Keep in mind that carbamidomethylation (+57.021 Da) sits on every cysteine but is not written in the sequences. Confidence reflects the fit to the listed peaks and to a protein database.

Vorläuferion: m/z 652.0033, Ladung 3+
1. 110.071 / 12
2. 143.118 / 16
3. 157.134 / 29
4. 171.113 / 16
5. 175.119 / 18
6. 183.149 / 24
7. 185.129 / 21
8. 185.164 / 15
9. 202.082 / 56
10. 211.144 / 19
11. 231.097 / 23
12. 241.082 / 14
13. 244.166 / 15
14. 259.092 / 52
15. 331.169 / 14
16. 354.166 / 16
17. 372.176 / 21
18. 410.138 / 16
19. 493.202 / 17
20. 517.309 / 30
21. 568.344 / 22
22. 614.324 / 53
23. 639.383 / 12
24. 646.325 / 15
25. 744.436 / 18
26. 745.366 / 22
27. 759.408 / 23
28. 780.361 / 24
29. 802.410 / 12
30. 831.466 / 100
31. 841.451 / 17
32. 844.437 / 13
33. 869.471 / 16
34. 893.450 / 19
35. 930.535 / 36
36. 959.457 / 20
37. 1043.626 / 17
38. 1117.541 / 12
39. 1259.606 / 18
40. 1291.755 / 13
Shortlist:
1) SNAPILVDGKDVMPEVNR - 0.90
Mods: none | Calculated mass: 1952.9990 Da | Mass error: -5.6 ppm | Bond coverage: 8 of 17 | Protein match: Glucose-6-phosphate isomerase (GPI, Q3ZBD7) | Taxon: Bos taurus | Order not fixed by the main ion series: S1-N2, P4-V7, D8-K10, P14-N17
Matched peaks:
y1 175.119
b2 202.082
y5 614.324
p-NH3(3+) 646.325
y6 745.366
y15(2+) 841.451
y7 844.437
y8 959.457
y11 1259.606
Likely interfering peptide: EELVSNLGTIAR (2+, m/z 651.36): b2 259.092, b3 372.176, y5 517.309, y7 744.436, y8 831.466, y9 930.535, y10 1043.626

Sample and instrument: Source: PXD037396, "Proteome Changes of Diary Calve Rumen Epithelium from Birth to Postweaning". This one is from Bos taurus. The sample: strain: Holstein; material: rumen epithelium. Proteolysis: trypsin. Run on Q Exactive HF, fragmented with HCD.